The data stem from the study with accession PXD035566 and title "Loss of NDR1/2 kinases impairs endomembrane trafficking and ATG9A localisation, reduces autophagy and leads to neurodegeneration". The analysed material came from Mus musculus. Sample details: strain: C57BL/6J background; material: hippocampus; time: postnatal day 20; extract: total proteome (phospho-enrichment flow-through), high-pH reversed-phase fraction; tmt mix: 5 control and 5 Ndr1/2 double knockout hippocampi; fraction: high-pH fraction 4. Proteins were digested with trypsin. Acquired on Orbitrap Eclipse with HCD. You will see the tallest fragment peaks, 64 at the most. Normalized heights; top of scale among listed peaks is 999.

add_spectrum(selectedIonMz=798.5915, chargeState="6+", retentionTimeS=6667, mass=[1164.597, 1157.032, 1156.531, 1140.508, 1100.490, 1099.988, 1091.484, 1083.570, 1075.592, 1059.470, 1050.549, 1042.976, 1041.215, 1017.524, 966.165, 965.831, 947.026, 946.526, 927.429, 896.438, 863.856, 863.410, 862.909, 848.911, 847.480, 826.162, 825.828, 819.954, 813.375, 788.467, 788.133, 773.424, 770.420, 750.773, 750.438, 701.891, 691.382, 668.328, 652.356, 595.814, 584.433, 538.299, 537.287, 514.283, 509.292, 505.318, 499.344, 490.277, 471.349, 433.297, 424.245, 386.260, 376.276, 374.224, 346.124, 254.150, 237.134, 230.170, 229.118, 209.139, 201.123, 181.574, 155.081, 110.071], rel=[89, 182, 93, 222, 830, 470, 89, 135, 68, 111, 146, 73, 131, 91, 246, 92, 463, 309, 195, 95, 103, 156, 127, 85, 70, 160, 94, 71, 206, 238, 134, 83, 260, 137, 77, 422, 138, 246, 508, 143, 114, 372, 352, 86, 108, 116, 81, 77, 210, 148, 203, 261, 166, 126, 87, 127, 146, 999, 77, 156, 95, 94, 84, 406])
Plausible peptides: {"(tmt)-GSYMEVEDNRSQVETEDLILK(tmt)PGVVHVIDIDRGEEK(tmt)": "99%"}
Modified residues: a TMT 6/10/11-plex tag on the N-terminus, a TMT 6/10/11-plex tag on K21 and a TMT 6/10/11-plex tag on K36
Theoretical neutral mass: 4785.5103 Da
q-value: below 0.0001
Taxon: Mus musculus
Observed mass: 4785.505 Da
Peak assignments:
376.276 y1
505.318 y2
691.382 y4
847.480 y5
424.245 y5^2
1075.592 y7
538.299 y7^2
595.814 y8^2
652.356 y9^2
701.891 y10^2
770.420 y11^2
819.954 y12^2
946.526 y15^2
750.438 y16^3
788.133 y17^3
825.828 y18^3
374.224 b2
537.287 b3
668.328 b4
896.438 b6
1140.508 b8
813.375 b12^2
862.909 b13^2
927.429 b14^2
1099.988 b17^2
1156.531 b18^2
965.831 b21^3
1091.484 b17-NH3^2
509.292 a3
155.081 PG internal
201.123 EV-CO internal
209.139 VH-CO internal
229.118 EV internal
237.134 VH internal
254.150 PGV internal
346.124 TED internal
471.349 LK(tmt) internal
490.277 PGVVH internal
584.433 ILK(tmt) internal
110.071 immonium H
230.170 intact tag
750.773 y16^3 13C
788.467 y17^3 13C
826.162 y18^3 13C
863.410 b13^2 13C
947.026 y15^2 13C
966.165 b21^3 13C
1100.490 b17^2 13C
1157.032 b18^2 13C